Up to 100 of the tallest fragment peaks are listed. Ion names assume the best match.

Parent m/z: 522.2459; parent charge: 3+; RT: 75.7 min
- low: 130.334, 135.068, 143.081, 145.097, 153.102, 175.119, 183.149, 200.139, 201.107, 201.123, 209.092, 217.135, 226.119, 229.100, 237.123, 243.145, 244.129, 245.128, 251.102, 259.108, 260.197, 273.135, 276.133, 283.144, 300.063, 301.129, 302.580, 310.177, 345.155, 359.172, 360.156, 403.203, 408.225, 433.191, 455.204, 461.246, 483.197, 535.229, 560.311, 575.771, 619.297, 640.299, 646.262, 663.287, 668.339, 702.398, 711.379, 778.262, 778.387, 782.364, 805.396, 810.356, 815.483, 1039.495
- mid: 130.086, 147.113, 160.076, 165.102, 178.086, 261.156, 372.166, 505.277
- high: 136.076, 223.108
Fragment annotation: 147.113 is y1 +K, 261.156 is y2 +N, 408.225 is y3 +F, 505.277 is y4 +P, 668.339 is y5 +Y, 805.396 is y6 +H, 403.203 is y6++, 1039.495 is y8 +SF, 251.102 is b2 +SY, 130.086 is y1-NH3, 243.145 is y2-H2O, 244.129 is y2-NH3, 575.771 is y9-NH3++, 223.108 is a2, 217.135 is internal PF-CO, 245.128 is internal PF, 273.135 is internal HY-CO, 276.133 is internal FQ, 301.129 is internal HY, 359.172 is internal PFN, 372.166 is internal SFH, 535.229 is internal SFHY, 136.076 is Imm-Y
First choice: SYFQSFHYPFNK - secure
Molecular formula: C77H97N17O19
Matched intensity: 63%
Cleavages seen: 8 of 11
From protein: mannosyl-glycoprotein endo-beta-N-acetylglucosaminidase (KK1_033548, A0A151RQZ8)
Protein positions: 40-51

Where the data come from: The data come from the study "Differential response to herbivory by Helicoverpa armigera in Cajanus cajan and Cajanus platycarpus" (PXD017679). The specimen is from Cajanus cajan. For digestion, trypsin was used. MS/MS acquired on Q Exactive HF.